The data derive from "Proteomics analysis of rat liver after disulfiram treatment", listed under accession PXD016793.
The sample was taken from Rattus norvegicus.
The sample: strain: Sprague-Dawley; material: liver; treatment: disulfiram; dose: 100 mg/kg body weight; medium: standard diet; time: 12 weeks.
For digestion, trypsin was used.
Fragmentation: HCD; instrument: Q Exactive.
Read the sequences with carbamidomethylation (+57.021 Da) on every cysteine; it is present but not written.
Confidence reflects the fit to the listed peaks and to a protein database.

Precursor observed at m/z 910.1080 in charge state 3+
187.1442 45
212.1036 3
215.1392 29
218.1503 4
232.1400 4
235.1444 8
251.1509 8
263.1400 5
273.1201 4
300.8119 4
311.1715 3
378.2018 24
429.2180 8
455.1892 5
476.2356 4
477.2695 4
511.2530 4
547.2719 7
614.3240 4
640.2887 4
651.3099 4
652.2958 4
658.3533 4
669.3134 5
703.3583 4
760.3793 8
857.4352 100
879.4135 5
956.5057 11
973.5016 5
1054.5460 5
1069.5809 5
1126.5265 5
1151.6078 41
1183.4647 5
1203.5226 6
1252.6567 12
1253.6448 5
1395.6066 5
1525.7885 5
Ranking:
1) TIYVSGQIGM[Oxidation]DPSSGQLVPGGVAEEAK with a sodium ion in place of a proton (+21.982 Da) (unlocalised) (tentative, 40%)
Measured neutral mass: 2727.302 Da
Matched peaks: 187.1442 a2 | 212.1036 int PGG | 215.1392 b2 | 218.1503 y2 | 235.1444 int YV-CO | 263.1400 int YV | 273.1201 int SGQ | 311.1715 int VPGG | 378.2018 b3 | 429.2180 y9(2+) | 476.2356 y4 | 477.2695 b4 | 511.2530 int PGGVAE | 547.2719 y5 | 703.3583 y7 | 760.3793 y8 | 857.4352 y9 | 956.5057 y10 | 1069.5809 y11 | 1126.5265 y23(2+) | 1203.5226 b11 | 1525.7885 y16